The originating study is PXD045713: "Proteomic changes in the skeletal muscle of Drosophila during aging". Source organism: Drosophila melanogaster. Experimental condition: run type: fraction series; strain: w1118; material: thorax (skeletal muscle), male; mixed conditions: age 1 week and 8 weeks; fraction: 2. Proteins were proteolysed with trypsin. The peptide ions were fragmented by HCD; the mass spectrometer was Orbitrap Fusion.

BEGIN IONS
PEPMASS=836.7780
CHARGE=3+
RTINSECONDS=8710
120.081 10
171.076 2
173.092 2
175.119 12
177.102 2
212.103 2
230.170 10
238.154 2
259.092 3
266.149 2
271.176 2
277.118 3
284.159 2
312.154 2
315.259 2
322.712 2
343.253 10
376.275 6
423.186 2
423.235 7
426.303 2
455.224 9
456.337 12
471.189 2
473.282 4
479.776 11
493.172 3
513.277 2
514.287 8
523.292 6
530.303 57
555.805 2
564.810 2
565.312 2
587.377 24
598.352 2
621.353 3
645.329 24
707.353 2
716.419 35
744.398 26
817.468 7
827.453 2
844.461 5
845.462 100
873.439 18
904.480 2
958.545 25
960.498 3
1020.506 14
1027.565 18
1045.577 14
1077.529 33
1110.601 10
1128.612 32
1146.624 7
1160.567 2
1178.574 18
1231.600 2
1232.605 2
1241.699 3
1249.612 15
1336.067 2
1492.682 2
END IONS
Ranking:
1. (tmt)-ILMEELSTLATGFEVDGGQLR | 0.99
Modified residues: a TMT 6/10/11-plex tag on the N-terminus
Molecular formula: C107[13C]4H183N26[15N]O36S
Calculated mass: 2507.3144 Da
Bond coverage: 18 of 20
Source protein: Uncharacterized protein DmX (Rbcn-3A, Q24593)
Protein's organism: Drosophila melanogaster
Measured neutral mass: 2507.312 Da
Fragment ions: 175.119 y1, 473.282 y4, 530.303 y5, 645.329 y6, 744.398 y7, 873.439 y8, 1020.506 y9, 1077.529 y10, 1178.574 y11, 1249.612 y12, 343.253 b1, 456.337 b2, 587.377 b3, 716.419 b4, 845.462 b5, 958.545 b6, 1045.577 b7, 1146.624 b8, 271.176 y2-NH3, 513.277 y5-NH3, 1160.567 y11-H2O, 1231.600 y12-H2O, 827.453 b5-H2O, 1027.565 b7-H2O, 1128.612 b8-H2O, 1241.699 b9-H2O, 315.259 a1, 817.468 a5, 173.092 AT internal, 259.092 EE internal, 277.118 FE internal, 120.081 Imm-F, 230.170 whole tag, 1232.605 y12-H2O iso1